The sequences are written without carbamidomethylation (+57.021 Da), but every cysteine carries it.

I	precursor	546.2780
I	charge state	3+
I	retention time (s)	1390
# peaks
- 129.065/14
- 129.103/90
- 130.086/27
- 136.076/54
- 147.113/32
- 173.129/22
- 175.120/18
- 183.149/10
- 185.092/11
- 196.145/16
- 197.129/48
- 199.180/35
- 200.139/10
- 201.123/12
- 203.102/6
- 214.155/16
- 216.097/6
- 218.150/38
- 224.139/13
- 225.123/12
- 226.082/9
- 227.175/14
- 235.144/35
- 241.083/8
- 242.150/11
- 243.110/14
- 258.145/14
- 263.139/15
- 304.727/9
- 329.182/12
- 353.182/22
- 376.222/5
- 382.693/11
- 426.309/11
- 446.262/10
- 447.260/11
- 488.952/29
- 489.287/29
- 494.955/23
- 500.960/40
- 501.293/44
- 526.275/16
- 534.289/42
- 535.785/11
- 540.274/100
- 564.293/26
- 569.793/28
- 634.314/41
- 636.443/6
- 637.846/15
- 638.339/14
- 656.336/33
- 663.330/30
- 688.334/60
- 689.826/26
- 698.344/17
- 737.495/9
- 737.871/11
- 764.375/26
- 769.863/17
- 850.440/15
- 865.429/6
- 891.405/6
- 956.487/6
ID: QLQESTNFDKVEAK 99%
Modifications: none
Calculated monoisotopic mass: 1635.8104 Da
Matched intensity: 37%
Measured neutral mass: 1635.812 Da
Assigned peaks:
129.103	y1-H2O
130.086	y1-NH3
147.113	y1
200.139	y2-H2O
201.123	y2-NH3
214.155	a2
218.150	y2
224.139	b2-H2O
225.123	b2-NH3
242.150	b2
329.182	y3-H2O
353.182	b3-NH3
446.262	y4
526.275	y9(2+)
540.274	parent-H2O(3+)
569.793	y10(2+)
634.314	y11(2+)
689.826	y12-NH3(2+)
698.344	y12(2+)

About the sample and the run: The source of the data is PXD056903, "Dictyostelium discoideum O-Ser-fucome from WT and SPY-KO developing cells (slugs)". Sampled organism(s): Dictyostelium discoideum. Recorded for this sample: strain: AX3; genotype: wild type; treatment: immunoprecipitation with anti-O-Ser-fucose antibody; extract: anti-FOS immunoprecipitate. Enzymatic digestion was performed using trypsin. Instrument: Q Exactive Plus; fragmentation: HCD.